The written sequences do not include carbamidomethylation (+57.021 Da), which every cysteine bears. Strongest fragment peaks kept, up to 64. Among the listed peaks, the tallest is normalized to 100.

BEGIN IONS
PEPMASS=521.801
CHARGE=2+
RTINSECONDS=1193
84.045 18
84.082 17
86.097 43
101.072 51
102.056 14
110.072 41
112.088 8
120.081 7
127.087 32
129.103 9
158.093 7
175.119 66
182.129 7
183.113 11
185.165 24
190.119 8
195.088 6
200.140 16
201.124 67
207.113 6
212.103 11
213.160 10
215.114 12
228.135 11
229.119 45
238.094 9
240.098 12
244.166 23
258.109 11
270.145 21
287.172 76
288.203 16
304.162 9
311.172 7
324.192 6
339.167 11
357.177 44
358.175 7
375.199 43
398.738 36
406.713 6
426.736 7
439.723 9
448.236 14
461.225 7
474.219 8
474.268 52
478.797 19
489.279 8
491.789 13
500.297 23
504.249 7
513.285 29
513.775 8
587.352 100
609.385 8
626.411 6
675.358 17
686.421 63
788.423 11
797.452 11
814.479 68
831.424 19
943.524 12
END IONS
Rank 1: VEQVLVAER (99%)
Mods: none
Molecular formula: C45H79N13O15
Bond coverage: 8 of 8
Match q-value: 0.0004
Protein match: Putative Outer membrane efflux protein (NITINOP_3265, A0A0S4KXZ3)
Taxon: Candidatus Nitrospira
Order not shown by the fragments: none
Fragment assignments: 175.119 y1, 304.162 y2, 375.199 y3, 474.268 y4, 587.352 y5, 686.421 y6, 814.479 y7, 943.524 y8, 229.119 b2, 357.177 b3, 158.093 y1-NH3, 358.175 y3-NH3, 797.452 y7-NH3, 398.738 y7-H2O++, 339.167 b3-H2O, 201.124 a2, 513.285 prec-NH3++, 185.165 int(VL-CO), 200.140 int(QV-CO), 213.160 int(VL), 228.135 int(QV), 240.098 int(EQ-H2O), 258.109 int(EQ), 84.045 imm E-H2O, 86.097 imm L/I, 101.072 imm Q, 102.056 imm E, 112.088 imm R-NH3

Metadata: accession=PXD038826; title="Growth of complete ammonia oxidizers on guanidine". Sample: Candidatus Nitrospira inopinata. The digesting enzyme was trypsin. Data were collected with HCD fragmentation on Q Exactive HF.